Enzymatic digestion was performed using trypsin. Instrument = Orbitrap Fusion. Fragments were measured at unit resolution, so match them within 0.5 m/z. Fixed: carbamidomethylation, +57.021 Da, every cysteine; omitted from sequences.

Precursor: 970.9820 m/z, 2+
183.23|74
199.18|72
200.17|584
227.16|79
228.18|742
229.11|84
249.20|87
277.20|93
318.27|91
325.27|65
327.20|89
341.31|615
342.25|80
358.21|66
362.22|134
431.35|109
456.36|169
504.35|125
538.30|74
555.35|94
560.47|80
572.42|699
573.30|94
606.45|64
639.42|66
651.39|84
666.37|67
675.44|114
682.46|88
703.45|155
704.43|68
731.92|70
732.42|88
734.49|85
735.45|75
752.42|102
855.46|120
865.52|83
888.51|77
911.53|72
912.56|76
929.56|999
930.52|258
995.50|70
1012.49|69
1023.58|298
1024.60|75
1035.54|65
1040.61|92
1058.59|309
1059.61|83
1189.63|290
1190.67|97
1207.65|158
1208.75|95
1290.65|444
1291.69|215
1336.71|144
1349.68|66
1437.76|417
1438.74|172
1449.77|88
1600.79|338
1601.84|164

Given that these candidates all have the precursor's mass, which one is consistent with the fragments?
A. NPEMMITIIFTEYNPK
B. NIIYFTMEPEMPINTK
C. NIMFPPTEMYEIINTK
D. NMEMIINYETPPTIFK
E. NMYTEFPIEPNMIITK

Option: B; peptide: NIIYFTMEPEMPINTK. The b and y ion matches total 8 for A, 15 for B, 3 for C, 2 for D and 4 for E.

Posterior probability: 0.99
Peak identities: 362.22: y3 | 572.42: y5 | 703.45: y6 | 929.56: y8 | 1058.59: y9 | 1189.63: y10 | 1290.65: y11 | 1437.76: y12 | 1600.79: y13 | 228.18: b2 | 341.31: b3 | 504.35: b4 | 651.39: b5 | 752.42: b6 | 1012.49: b8 | 555.35: y5-NH3 | 911.53: y8-H2O | 912.56: y8-NH3 | 456.36: y8-H2O 2+ | 1040.61: y9-H2O | 734.49: b6-H2O | 865.52: b7-H2O | 995.50: b8-NH3 | 1449.77: b12-NH3 | 200.17: a2 | 855.46: a7 | 573.30: y5 isotope | 704.43: y6 isotope | 930.52: y8 isotope | 1059.61: y9 isotope | 1190.67: y10 isotope | 1291.69: y11 isotope | 1438.74: y12 isotope | 1601.84: y13 isotope